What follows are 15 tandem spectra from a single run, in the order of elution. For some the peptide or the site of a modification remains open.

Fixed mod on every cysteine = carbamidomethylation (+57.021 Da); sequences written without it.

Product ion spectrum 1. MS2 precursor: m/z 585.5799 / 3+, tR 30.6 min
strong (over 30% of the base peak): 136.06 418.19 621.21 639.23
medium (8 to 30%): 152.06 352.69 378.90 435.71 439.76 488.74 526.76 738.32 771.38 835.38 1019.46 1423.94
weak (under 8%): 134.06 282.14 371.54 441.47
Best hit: RNS(+79.97)NSPPSPSSM(+15.99)NQR (55%) / RNSNS(+79.97)PPSPSSM(+15.99)NQR (35%)
Protein match: Interferon regulatory factor 2-binding protein 2 (IRF2BP2, Q7Z5L9); Protein positions: 453-467
Explained peaks under the best match: 418.19 = y7 2+, 621.21 = b5-H2O, 639.23 = b5, 738.32 = y6, 771.38 = y7-CH4SO, 835.38 = y7, 1019.46 = y9

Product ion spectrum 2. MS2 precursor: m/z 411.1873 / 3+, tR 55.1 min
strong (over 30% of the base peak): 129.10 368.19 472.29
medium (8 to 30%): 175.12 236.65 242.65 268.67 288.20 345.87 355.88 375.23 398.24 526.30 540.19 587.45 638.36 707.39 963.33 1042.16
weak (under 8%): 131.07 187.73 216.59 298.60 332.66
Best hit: SKLS(+79.97)PS(+79.97)PSLR (70%) / S(+79.97)KLSPS(+79.97)PSLR (25%)
Protein match: Zinc finger CCCH domain-containing protein 13 (ZC3H13, Q5T200); Protein positions: 204-213
Explained peaks under the best match: 175.12 = y1, 236.65 = y4 2+, 288.20 = y2, 375.23 = y3, 398.24 = b4-H3PO4, 472.29 = y4, 638.36 = y6-H3PO4

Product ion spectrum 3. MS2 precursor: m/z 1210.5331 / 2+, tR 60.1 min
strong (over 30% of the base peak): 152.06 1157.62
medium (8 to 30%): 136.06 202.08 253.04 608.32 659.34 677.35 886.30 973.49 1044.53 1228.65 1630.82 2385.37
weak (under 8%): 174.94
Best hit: KSVSTSSPAGAAIASTSGASNNSSS(+79.97)N (25%) / KSVSTSSPAGAAIASTSGAS(+79.97)NNSSSN (5%) / KSVSTSSPAGAAIASTS(+79.97)GASNNSSSN (5%) / KSVSTSSPAGAAIASTSGASNNS(+79.97)SSN (5%)
Explained peaks under the best match: 202.08 = y2-H3PO4, 659.34 = b7-H2O, 677.35 = b7, 973.49 = b11, 1044.53 = b12, 1157.62 = b13, 1228.65 = b14

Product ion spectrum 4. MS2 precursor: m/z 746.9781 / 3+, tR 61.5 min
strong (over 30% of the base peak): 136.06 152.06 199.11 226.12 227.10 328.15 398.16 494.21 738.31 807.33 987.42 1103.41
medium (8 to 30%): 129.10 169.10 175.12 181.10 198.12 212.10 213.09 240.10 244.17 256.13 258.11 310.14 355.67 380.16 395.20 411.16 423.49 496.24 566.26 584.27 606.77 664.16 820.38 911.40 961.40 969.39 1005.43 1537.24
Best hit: EGAASPAPETPQPTS(+79.97)PETS(+79.97)PK (85%)
Calculated monoisotopic mass: 2237.9131 Da; Backbone bonds with an ion: 6 of 20; Protein match: Coiled-coil domain-containing protein 9 (CCDC9, Q9Y3X0); Protein positions: 372-392
Explained peaks: 129.10 = y1-H2O, 240.10 = b3-H2O, 244.17 = y2, 256.13 = int ASP, 258.11 = b3, 310.14 = int PET-H2O, 328.15 = int PET, 395.20 = int PAPE, 398.16 = b5-H2O, 411.16 = y3, 496.24 = int PAPET, 566.26 = b7-H2O, 584.27 = b7, 738.31 = y6, 807.33 = y7-H3PO4, 1005.43 = y9-H3PO4, 1103.41 = y9

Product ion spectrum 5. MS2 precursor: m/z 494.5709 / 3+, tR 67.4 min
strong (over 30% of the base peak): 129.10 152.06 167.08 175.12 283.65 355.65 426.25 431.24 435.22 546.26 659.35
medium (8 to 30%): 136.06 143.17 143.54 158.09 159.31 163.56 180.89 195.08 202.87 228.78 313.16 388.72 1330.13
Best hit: TS(+79.97)AVSSPLLDQQR (30%) / TSAVSS(+79.97)PLLDQQR (25%) / TSAVS(+79.97)SPLLDQQR (25%) / T(+79.97)SAVSSPLLDQQR (10%)
Protein match: Zinc finger CCCH domain-containing protein 13 (ZC3H13, Q5T200); Protein positions: 237-249
Explained peaks under the best match: 158.09 = y1-NH3, 175.12 = y1, 426.25 = y7-H2O 2+, 431.24 = y3, 546.26 = y4, 659.35 = y5

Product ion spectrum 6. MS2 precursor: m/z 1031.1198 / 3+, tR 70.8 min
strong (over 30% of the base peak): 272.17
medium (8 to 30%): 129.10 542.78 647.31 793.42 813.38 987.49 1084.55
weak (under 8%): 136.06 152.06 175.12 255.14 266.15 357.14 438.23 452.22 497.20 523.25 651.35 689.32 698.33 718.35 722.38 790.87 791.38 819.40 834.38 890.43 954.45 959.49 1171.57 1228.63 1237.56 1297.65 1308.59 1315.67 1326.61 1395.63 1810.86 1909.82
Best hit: AAKPGPAEAPS(+79.97)PTASPS(+79.97)GDASPPATAPYDPR (50%) / AAKPGPAEAPS(+79.97)PTAS(+79.97)PSGDASPPATAPYDPR (30%) / AAKPGPAEAPS(+79.97)PTASPSGDAS(+79.97)PPATAPYDPR (10%)
Protein match: Zinc finger CCCH domain-containing protein 4 (ZC3H4, Q9UPT8); Protein positions: 1094-1124
Explained peaks under the best match: 175.12 = y1, 255.14 = y2-NH3, 266.15 = int PPA, 272.17 = y2, 438.23 = int PPATA, 452.22 = int PGPAE, 523.25 = int PGPAEA, 542.78 = y10 2+, 647.31 = y5, 718.35 = y6, 722.38 = b8, 790.87 = y16-H3PO4 2+, 791.38 = y16-H3PO4 2+ M+1, 793.42 = b9, 819.40 = y7, 834.38 = y17-H3PO4 2+, 890.43 = y8, 959.49 = b11-H3PO4, 987.49 = y9, 1084.55 = y10, 1171.57 = y11, 1228.63 = b14-H3PO4, 1237.56 = b13-H2O, 1308.59 = b14-H2O, 1315.67 = b15-H3PO4, 1326.61 = b14, 1395.63 = b15-H2O, 1909.82 = b21-H3PO4

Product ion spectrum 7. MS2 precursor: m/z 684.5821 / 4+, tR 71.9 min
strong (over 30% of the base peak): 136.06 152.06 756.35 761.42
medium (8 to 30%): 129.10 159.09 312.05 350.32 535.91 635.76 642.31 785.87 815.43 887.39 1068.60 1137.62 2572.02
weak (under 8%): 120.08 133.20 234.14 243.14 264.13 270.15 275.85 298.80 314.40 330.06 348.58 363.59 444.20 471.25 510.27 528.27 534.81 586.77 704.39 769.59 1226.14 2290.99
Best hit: RGAWGNNMNSGLNKS(+79.97)PPLGGAQTISK (80%) / RGAWGNNMNS(+79.97)GLNKSPPLGGAQTISK (10%)
Protein match: Friend leukemia integration 1 transcription factor (FLI1, Q01543); Protein positions: 227-252
Explained peaks under the best match: 159.09 = immonium W, 234.14 = y2, 243.14 = int NK, 444.20 = b8 2+, 471.25 = b4, 510.27 = b5-H2O, 528.27 = b5, 534.81 = y11 2+, 642.31 = b6, 704.39 = y7, 756.35 = b7, 761.42 = y8, 815.43 = y16-H2O 2+, 887.39 = b8, 1068.60 = y11, 1137.62 = y12-H3PO4

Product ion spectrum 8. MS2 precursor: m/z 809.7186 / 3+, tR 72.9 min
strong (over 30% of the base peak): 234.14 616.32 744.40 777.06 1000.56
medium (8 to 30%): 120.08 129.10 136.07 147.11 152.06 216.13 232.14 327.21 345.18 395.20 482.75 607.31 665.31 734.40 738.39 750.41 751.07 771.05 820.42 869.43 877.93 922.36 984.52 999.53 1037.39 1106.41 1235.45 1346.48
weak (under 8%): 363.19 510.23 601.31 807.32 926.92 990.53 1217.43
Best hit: GRLPNNS(+79.97)SRPST(+79.97)PTINVLESK (35%) / GRLPNNSS(+79.97)RPST(+79.97)PTINVLESK (30%) / GRLPNNS(+79.97)SRPS(+79.97)TPTINVLESK (10%) / GRLPNNSS(+79.97)RPS(+79.97)TPTINVLESK (10%)
Protein match: Histone-lysine N-methyltransferase EZH2 (EZH2, Q15910); Protein positions: 356-376
Explained peaks under the best match: 129.10 = y1-H2O, 147.11 = y1, 234.14 = y2, 327.21 = b3, 345.18 = y3-H2O, 363.19 = y3, 482.75 = b9-H3PO4 2+, 665.31 = b12-H3PO4 2+, 777.06 = p-H3PO4 3+, 1000.56 = y9

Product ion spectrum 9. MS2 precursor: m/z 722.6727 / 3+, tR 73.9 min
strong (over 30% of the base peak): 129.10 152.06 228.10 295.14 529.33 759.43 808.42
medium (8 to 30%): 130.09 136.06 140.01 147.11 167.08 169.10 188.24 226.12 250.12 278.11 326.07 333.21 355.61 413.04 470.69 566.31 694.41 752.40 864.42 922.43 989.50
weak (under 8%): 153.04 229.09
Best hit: SAS(+79.97)PQPAFHLKPDT(+79.97)PVSVK (65%) / S(+79.97)ASPQPAFHLKPDT(+79.97)PVSVK (25%)
Protein match: Protocadherin-9 (PCDH9, Q9HC56); Protein positions: 941-959
Explained peaks under the best match: 129.10 = y1-H2O, 130.09 = y1-NH3, 147.11 = y1, 169.10 = int PA, 226.12 = int PQ, 228.10 = b3-H3PO4, 326.07 = b3, 333.21 = y3, 529.33 = y5, 566.31 = int PAFHL, 694.41 = int PAFHLK, 759.43 = y14-H3PO4 2+, 808.42 = y14 2+, 922.43 = y8

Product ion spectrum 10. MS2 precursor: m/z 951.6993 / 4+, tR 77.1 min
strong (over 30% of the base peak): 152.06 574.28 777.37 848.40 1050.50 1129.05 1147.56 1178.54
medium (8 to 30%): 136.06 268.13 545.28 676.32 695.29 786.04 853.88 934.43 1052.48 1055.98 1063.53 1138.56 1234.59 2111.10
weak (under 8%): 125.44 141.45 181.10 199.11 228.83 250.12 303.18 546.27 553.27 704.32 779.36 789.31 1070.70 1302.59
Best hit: QHSNPGHAGPFPVVS(+79.97)VHNTTINPTSPTTATMANANR (20%) / QHS(+79.97)NPGHAGPFPVVSVHNTTINPTSPTTATMANANR (15%) / QHSNPGHAGPFPVVSVHNTT(+79.97)INPTSPTTATMANANR (10%) / QHSNPGHAGPFPVVSVHNT(+79.97)TINPTSPTTATMANANR (10%)
Explained peaks under the best match: 181.10 = int PT-H2O, 199.11 = int PT, 545.28 = y5, 574.28 = y11 2+, 676.32 = y6, 777.37 = y7, 848.40 = y8, 1050.50 = y10, 1147.56 = y11, 1234.59 = y12

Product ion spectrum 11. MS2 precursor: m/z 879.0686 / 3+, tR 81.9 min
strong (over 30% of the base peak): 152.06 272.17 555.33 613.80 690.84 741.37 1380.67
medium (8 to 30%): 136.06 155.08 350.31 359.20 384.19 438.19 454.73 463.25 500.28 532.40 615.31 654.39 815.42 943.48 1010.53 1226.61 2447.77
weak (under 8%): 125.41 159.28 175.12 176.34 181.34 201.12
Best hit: S(+79.97)NSIDGSNVTVTPGPGEQTVDVEPR (30%) / SNSIDGS(+79.97)NVTVTPGPGEQTVDVEPR (25%) / SNS(+79.97)IDGSNVTVTPGPGEQTVDVEPR (25%) / SNSIDGSNVT(+79.97)VTPGPGEQTVDVEPR (5%)
Protein match: Transcriptional-regulating factor 1 (TRERF1, Q96PN7); Protein positions: 756-780
Explained peaks under the best match: 155.08 = int PG, 175.12 = y1, 201.12 = int SI, 272.17 = y2, 384.19 = b4-H3PO4, 463.25 = y8-H2O 2+, 500.28 = y4, 613.80 = y11 2+, 615.31 = y5, 690.84 = y13 2+, 741.37 = y14 2+, 815.42 = y7, 943.48 = y8, 1226.61 = y11, 1380.67 = y13

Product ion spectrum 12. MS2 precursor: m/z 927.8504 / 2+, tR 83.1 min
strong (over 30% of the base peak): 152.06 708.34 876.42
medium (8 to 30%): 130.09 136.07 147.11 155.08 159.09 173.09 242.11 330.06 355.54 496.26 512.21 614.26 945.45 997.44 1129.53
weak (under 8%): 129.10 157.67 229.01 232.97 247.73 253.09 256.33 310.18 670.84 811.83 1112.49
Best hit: ATSSS(+79.97)NPSS(+79.97)PAPDWYK (40%) / ATS(+79.97)SSNPSS(+79.97)PAPDWYK (30%) / ATSS(+79.97)SNPSS(+79.97)PAPDWYK (15%) / AT(+79.97)SSSNPSS(+79.97)PAPDWYK (5%)
Protein match: Transcriptional regulator ATRX (ATRX, P46100); Protein positions: 1988-2003
Explained peaks under the best match: 129.10 = y1-H2O, 130.09 = y1-NH3, 147.11 = y1, 155.08 = b2-H2O, 159.09 = immonium W, 173.09 = b2, 242.11 = b3-H2O, 310.18 = y2, 496.26 = y3, 614.26 = y10 2+, 708.34 = y5, 876.42 = y7, 945.45 = y8-H3PO4, 1129.53 = y10-H3PO4

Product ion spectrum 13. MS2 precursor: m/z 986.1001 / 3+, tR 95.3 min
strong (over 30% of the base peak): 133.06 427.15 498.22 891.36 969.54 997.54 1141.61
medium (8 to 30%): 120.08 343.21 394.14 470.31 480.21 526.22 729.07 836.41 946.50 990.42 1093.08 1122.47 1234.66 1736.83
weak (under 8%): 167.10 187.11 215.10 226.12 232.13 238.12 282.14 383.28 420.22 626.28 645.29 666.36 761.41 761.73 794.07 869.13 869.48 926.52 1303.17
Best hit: RLLSPAGSSGAPAS(+79.97)PACSSPPSSEFMDVN (85%)
Calculated monoisotopic mass: 2955.2780 Da; Backbone bonds with an ion: 6 of 28; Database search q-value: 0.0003; Protein match: Ubiquitin carboxyl-terminal hydrolase 11 (USP11, P51784); Protein positions: 935-963
Explained peaks: 120.08 = immonium F, 133.06 = y1, 215.10 = y2-NH3, 226.12 = int PAG, 232.13 = y2, 282.14 = int SPP, 383.28 = b3, 394.14 = int FMD, 470.31 = b4, 498.22 = int PPSSE, 645.29 = int PPSSEF, 666.36 = b15-H3PO4 2+, 997.54 = b11, 1122.47 = y10, 1234.66 = b14-H3PO4, 1736.83 = b19-H3PO4

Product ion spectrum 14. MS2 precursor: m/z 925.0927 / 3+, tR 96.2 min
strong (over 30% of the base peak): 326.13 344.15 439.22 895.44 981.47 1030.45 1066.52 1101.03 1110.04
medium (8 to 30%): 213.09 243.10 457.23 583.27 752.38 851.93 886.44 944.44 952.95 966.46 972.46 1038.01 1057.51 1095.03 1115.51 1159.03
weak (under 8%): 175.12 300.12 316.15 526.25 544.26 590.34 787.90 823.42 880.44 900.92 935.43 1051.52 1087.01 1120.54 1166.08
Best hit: (+42.01)-AETLSGLGDSGAAGAAALS(+79.97)SASSETGTRR (45%) / (+42.01)-AETLSGLGDSGAAGAAALSSAS(+79.97)SETGTRR (15%) / (+42.01)-AETLSGLGDSGAAGAAALSSASS(+79.97)ETGTRR (15%) / (+42.01)-AETLSGLGDSGAAGAAALSS(+79.97)ASSETGTRR (15%)
Protein match: Scaffold attachment factor B1 (SAFB, Q15424); Protein positions: 2-30
Explained peaks under the best match: 175.12 = y1, 243.10 = b2, 316.15 = a3, 326.13 = b3-H2O, 344.15 = b3, 439.22 = b4-H2O, 457.23 = b4, 526.25 = b5-H2O, 544.26 = b5, 583.27 = b6-H2O, 590.34 = y5, 752.38 = y16-H3PO4 2+, 787.90 = y17-H3PO4 2+, 823.42 = y18-H3PO4 2+, 851.93 = y19-H3PO4 2+, 895.44 = y20-H3PO4 2+, 900.92 = y19 2+, 935.43 = y20-H2O 2+, 944.44 = y20 2+, 952.95 = y21-H3PO4 2+, 981.47 = y22-H3PO4 2+, 1030.45 = b11, 1038.01 = y23-H3PO4 2+, 1051.52 = y10, 1066.52 = y24-H3PO4 2+, 1087.01 = y23 2+, 1110.04 = y25-H3PO4 2+, 1115.51 = y24 2+, 1120.54 = y11-H3PO4, 1159.03 = y25 2+

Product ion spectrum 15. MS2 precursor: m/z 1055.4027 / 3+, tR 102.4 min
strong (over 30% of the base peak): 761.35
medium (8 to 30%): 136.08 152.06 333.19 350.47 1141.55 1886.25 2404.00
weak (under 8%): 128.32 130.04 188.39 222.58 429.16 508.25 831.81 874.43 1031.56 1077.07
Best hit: YFDTNSEVEEES(+79.97)EEDEDYIPSEDWK (15%) / YFDTNS(+79.97)EVEEESEEDEDYIPSEDWK (15%) / YFDTNSEVEEESEEDEDY(+79.97)IPSEDWK (10%) / YFDT(+79.97)NSEVEEESEEDEDYIPSEDWK (10%)
Explained peaks under the best match: 136.08 = immonium Y, 333.19 = y2, 429.16 = int PSED, 761.35 = y6, 874.43 = y7

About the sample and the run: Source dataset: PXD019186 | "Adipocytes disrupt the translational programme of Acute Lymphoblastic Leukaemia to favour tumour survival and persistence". The sample was prepared from Homo sapiens. The study asks how bone marrow adipocytes change the signalling of acute lymphoblastic leukaemia cells. Nalm-6 cells were co-cultured with 3T3-L1 adipocytes or pre-adipocytes for 24 or 72 h, then profiled by label-free phosphoproteomics. There were two biological replicates per condition, each injected twice. Recorded for this sample: strain: Nalm-6; material: leukaemia cells isolated from co-culture; health: acute lymphoblastic leukaemia; medium: RPMI 1640 with 10% FBS; extract: phosphopeptides (TiO2 enrichment). Protease used: trypsin. The instrument was Q Exactive.